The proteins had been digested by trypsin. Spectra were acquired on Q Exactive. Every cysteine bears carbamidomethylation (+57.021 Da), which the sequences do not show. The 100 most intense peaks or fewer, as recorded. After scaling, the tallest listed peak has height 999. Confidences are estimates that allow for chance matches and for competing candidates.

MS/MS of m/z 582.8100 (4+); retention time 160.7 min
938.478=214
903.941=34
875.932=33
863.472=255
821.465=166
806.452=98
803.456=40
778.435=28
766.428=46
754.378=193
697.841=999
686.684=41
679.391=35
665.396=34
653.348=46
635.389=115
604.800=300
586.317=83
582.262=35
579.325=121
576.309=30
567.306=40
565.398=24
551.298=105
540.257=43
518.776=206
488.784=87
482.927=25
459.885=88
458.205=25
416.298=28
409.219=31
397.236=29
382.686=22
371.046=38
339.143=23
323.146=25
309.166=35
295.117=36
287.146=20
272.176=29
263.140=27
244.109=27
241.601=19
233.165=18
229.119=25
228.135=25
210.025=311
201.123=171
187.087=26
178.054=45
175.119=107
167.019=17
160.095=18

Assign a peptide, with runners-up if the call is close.
AAKPPLGWIWGDFFRPWQR
Conf.: 99%

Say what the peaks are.
175.119: y1+, 244.109: GW internal, 518.776: y7++, 551.298: PPLGW internal, 604.800: y9++, 635.389: b7+, 686.684: y16+++, 697.841: y10++, 754.378: y11++, 803.456: b8-H2O+, 821.465: b8+, 875.932: y13++

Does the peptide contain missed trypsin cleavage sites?
None were missed.

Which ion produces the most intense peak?
That peak, m/z 697.841, is y10++: the last 10 residues (WGDFFRPWQR), charge 2+.